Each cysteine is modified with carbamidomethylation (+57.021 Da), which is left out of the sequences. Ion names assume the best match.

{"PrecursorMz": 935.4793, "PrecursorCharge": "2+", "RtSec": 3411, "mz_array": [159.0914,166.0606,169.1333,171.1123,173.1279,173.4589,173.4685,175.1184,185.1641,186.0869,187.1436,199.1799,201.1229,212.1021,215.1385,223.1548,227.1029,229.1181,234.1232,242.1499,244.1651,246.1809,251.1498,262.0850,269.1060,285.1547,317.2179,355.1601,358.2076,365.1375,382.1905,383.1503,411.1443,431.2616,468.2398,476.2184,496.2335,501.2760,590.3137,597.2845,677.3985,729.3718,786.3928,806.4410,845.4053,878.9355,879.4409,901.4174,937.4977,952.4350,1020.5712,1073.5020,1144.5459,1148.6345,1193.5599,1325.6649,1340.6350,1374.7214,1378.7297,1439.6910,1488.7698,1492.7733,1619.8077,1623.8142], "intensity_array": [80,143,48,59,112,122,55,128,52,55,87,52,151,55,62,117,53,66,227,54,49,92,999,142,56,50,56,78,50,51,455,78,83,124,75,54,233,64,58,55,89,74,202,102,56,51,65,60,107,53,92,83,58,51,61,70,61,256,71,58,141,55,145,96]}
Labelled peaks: internal-AV = 171.1123, internal-NA = 186.0869, internal-TI-28 = 187.1436, internal-NP = 212.1021, internal-TI = 215.1385, a2 = 223.1548, internal-PE = 227.1029, y2 = 246.1809, b2 = 251.1498, internal-HM = 269.1060, internal-VNA = 285.1547, y3 = 317.2179, internal-PEQ = 355.1601, b3 = 382.1905, internal-HMN = 383.1503, y4 = 431.2616, a4 = 468.2398, b8^2+ = 476.2184, b4 = 496.2335, b10^2+ = 597.2845, y6 = 677.3985, y7 = 806.4410, y15^2+ = 878.9355, y15^2+ isotope = 879.4409, y9 = 1020.5712, y10 = 1148.6345, b10 = 1193.5599, b11 = 1340.6350, y12 = 1374.7214, b12 = 1439.6910, y13 = 1488.7698, y14 = 1619.8077
Match: LHMNPEQTIEFVNAVK (prob. 0.99)
Calculated monoisotopic mass: 1868.9455 Da | Neutral mass: 1868.944 Da

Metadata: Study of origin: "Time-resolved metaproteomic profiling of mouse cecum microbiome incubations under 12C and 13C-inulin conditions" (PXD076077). Digestion: trypsin. Tandem mass spectra were obtained on Orbitrap Fusion by means of HCD fragmentation.